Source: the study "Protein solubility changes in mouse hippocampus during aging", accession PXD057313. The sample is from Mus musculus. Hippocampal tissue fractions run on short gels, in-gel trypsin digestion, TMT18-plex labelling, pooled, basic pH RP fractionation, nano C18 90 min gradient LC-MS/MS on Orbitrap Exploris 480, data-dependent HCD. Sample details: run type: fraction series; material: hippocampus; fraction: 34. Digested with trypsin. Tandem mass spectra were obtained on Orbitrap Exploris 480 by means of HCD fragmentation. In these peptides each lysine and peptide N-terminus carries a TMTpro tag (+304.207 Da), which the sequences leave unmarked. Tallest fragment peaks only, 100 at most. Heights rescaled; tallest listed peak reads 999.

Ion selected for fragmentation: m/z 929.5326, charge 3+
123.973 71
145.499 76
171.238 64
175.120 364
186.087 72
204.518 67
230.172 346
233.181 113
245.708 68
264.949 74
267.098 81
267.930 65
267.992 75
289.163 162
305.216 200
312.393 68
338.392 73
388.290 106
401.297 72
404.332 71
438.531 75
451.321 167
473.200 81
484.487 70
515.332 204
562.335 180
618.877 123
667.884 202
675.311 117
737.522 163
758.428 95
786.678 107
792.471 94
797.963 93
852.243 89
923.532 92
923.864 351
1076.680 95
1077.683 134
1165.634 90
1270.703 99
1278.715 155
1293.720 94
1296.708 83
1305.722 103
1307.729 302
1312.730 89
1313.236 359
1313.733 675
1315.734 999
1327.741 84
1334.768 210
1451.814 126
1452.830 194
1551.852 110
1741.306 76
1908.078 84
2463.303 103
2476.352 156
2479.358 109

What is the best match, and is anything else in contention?
* KQEELTDEEKEIINR - 0.99

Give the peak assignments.
y1 (175.12), y2 (289.16), y4 (515.33), y6 (1076.68), y8 (1334.77), y8(2+) (667.88), b1 (737.52), b4(2+) (562.34), b5(2+) (618.88), b7 (1452.83), parent-H2O(3+) (923.53), parent-NH3(3+) (923.86), cleaved tag (305.22)

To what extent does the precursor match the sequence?
The m/z calculates to 929.5287, so the error is +4.2 ppm.

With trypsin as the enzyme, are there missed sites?
2, located after K1 and K10.

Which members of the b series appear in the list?
b1, b4, b5 and b7.